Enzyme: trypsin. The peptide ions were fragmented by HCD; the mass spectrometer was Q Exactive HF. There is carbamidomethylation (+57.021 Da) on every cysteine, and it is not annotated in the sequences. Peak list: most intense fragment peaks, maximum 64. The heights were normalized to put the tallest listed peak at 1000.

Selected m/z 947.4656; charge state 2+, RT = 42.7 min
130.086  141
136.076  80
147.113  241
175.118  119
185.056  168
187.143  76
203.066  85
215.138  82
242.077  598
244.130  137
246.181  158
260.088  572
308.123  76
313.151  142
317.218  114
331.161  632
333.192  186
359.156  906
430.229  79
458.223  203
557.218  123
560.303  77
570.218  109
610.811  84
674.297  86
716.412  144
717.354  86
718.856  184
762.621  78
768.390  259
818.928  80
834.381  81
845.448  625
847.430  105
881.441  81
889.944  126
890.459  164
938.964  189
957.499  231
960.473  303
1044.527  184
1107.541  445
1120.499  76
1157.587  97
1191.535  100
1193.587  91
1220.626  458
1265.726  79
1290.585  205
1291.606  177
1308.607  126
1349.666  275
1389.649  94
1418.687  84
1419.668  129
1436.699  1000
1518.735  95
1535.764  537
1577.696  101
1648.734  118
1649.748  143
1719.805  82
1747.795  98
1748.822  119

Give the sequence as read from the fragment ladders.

The neutral mass of the precursor (m/z 947.4656, 2+) is 1892.917 Da.

Reading the y ions from the C-terminus, with water plus a proton (19.018) as the start:
y1 147.113: +128.095 = K
y2 246.181: +99.068 = V
y3 317.218: +71.037 = A
y5 560.303: +243.085 = a gap, perhaps D + Q, or E + N, or G + W
y6 716.412: +156.109 = R
y7 845.448: +129.036 = E
y8 960.473: +115.025 = D
y9 1107.541: +147.068 = F
y10 1220.626: +113.085 = L/I
y11 1349.666: +129.040 = E
y12 1436.699: +87.033 = S
y13 1535.764: +99.065 = V
The whole peptide (MH+) lies 358.16 above the last y ion, matching an unresolved gap

For the b series, read from the N-terminus and start from a proton (1.007):
b2 203.066: +202.059 = a gap, perhaps A + M, or D + S
b3 260.088: +57.022 = G
b4 359.156: +99.068 = V
b5 458.223: +99.067 = V
b7 674.297: +216.074 = a gap, perhaps D + T, or E + S
b? 1577.696: +903.399 = an unresolved gap
b? 1648.734: +71.038 = A
b? 1747.795: +99.061 = V
Gap from the last b ion to MH+ - H2O: 128.12 = K

Together the steps give (202.059 Da)GVVSELFDER(243.085 Da)AVK, with each open stretch written as its mass. Any L could be I.

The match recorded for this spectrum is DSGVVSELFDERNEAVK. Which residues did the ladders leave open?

DS accounts for the 202.059 gap (calc. 202.059).
NE accounts for the 243.085 gap (calc. 243.086).
Its calculated mass is 1892.912 Da, and the precursor gives 1892.917.

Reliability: 0.99
Matched peaks: 1436.70: y12, 359.16: b4, 331.16: a4, 845.45: y7, 242.08: b3-H2O, 260.09: b3, 1535.76: y13, 1220.63: y10, 1107.54: y9, 960.47: y8, 1349.67: y11, 768.39: y13++, 147.11: y1, 458.22: b5, 718.86: y12++, 185.06: b2-H2O, 246.18: y2, 716.41: y6, 1649.75: b15 isotope, 130.09: y1-NH3, 244.13: internal SGV, 1419.67: y12-NH3, 889.94: y16++, 1648.73: b15, 317.22: y3, 1577.70: b14, 1747.80: b16, 1518.74: y13-NH3, 674.30: b7, 203.07: b2, 1418.69: y12-H2O, 610.81: y10++, 1719.81: a16, 881.44: y16-NH3++, 430.23: a5, 560.30: y5